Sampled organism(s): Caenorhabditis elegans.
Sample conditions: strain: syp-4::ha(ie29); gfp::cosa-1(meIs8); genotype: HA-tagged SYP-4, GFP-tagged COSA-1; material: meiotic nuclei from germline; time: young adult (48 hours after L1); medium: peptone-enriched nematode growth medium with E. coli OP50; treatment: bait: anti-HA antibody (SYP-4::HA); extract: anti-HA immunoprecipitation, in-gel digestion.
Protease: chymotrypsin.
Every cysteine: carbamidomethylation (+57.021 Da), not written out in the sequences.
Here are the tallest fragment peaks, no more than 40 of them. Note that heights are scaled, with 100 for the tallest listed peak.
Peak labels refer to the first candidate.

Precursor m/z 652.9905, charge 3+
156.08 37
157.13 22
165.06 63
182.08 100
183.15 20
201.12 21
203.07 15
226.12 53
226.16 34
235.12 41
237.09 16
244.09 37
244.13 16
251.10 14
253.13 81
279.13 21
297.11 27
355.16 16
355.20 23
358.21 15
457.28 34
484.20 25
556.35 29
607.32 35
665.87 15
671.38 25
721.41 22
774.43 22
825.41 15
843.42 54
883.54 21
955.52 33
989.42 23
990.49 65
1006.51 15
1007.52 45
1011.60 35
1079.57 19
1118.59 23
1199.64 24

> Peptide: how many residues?
Peptide length = 18 residues.

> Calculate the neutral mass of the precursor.
Computed: 1955.950 Da. Method: (m/z − 1.00728) × 3.

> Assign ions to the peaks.
y1 (182.08), y2 (297.11), b4 (358.21), b5 (457.28), b6 (556.35), b7 (671.38), b9 (843.42), b10 (990.49), b11 (1118.59), b13++ (665.87), b9-H2O (825.41), b12-H2O (1199.64)

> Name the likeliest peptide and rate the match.
KGTAVVDGDFKVISDQDY
Certainty: 99%

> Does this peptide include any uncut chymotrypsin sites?
Yes, 1; the enzyme did not cut after F10.

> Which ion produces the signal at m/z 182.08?
Peak at m/z 182.08, assigned y1: the last residue (Y), charge 1+.

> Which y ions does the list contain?
y1 and y2.

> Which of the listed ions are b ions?
b4, b5, b6, b7, b9, b10, b11 and b13.